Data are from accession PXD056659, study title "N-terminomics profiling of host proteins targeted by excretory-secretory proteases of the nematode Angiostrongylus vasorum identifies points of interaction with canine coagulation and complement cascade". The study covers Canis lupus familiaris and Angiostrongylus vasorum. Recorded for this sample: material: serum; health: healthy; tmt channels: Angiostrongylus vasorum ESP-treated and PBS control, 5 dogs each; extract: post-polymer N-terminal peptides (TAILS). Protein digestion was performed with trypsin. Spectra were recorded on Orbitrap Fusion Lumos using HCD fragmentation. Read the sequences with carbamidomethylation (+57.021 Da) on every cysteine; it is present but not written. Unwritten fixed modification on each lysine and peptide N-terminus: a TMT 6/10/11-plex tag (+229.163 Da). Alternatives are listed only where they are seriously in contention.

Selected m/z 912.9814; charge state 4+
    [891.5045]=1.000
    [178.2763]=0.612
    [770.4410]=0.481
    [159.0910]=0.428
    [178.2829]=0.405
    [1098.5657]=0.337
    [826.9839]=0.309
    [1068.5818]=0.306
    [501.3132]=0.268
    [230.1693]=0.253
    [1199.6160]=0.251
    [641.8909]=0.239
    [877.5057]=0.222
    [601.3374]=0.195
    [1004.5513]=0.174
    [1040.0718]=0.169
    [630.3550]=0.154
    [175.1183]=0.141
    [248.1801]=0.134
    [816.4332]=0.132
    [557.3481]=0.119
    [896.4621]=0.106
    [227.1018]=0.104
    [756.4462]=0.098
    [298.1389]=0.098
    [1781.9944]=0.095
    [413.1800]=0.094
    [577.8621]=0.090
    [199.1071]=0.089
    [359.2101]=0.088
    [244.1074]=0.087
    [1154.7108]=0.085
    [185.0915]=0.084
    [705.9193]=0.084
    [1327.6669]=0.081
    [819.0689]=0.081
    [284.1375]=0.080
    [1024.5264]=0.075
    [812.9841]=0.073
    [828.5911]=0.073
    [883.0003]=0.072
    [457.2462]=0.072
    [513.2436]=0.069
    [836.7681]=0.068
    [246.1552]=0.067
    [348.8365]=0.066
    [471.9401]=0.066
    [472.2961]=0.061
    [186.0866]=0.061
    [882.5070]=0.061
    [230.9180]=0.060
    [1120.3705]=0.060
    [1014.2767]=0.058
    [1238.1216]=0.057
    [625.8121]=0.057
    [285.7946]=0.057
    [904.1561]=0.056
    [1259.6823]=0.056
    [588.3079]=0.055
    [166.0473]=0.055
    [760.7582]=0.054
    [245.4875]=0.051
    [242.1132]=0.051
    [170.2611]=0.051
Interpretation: ELEPKVQQELEPEAGWQTGQPWEAALAR (confidence 0.99)
Modified residues: only the fixed ones
Calculated monoisotopic mass: 3647.8990 Da
Precursor mass error: -0.7 ppm
Neutral mass: 3647.896 Da
Fragment ions: {"159.0910": "imm. W", "175.1183": "y1", "186.0866": "int(GQ)", "199.1071": "int(EP-CO)", "227.1018": "int(EP)", "230.1693": "intact tag", "244.1074": "int(GW)", "246.1552": "y2", "284.1375": "int(PW)", "298.1389": "int(PEA)", "359.2101": "b1", "413.1800": "int(PWE)", "457.2462": "y8²⁺", "472.2961": "b2", "501.3132": "y5", "577.8621": "b6²⁺", "601.3374": "b3", "630.3550": "y6", "641.8909": "b7²⁺", "705.9193": "b8²⁺", "770.4410": "b9²⁺", "816.4332": "y7", "826.9839": "b10²⁺", "891.5045": "b11²⁺", "896.4621": "y8-NH3", "1004.5513": "b13²⁺", "1024.5264": "y9-NH3", "1040.0718": "b14²⁺", "1068.5818": "b15²⁺", "1098.5657": "y10", "1154.7108": "b6", "1199.6160": "y11", "1327.6669": "y12", "1781.9944": "b11"}